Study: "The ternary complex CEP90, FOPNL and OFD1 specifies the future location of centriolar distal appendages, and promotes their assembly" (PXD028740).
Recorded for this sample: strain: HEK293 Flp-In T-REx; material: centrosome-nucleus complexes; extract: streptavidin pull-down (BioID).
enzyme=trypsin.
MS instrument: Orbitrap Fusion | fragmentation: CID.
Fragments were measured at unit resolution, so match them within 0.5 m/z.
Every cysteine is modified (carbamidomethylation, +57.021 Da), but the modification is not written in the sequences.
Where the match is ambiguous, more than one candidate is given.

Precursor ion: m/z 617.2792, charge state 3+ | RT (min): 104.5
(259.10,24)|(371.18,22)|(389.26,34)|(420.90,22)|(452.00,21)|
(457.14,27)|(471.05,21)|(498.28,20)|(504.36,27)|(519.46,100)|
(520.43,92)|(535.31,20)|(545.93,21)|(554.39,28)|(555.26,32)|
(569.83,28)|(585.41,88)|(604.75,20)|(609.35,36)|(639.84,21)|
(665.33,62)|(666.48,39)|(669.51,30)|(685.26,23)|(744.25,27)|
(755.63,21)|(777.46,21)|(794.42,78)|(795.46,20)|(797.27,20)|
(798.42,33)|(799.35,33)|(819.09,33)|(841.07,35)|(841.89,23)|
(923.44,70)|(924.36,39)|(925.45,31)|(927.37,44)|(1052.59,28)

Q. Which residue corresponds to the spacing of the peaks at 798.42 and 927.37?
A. The residue matching the gap of 128.95 is glutamate (E), residue mass 129.04.

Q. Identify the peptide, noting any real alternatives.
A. IDDPIDEEEEFEELK (99%)

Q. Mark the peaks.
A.
* 794.42 = y6
* 923.44 = y7
* 665.33 = y5
* 927.37 = b8
* 924.36 = y7 13C
* 389.26 = y3
* 798.42 = b7
* 1052.59 = y8
* 554.39 = b5
* 371.18 = y3-H2O
* 639.84 = y10-H2O^2
* 777.46 = y6-NH3
* 795.46 = y6 13C

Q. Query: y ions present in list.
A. y3, y5, y6, y7 and y8.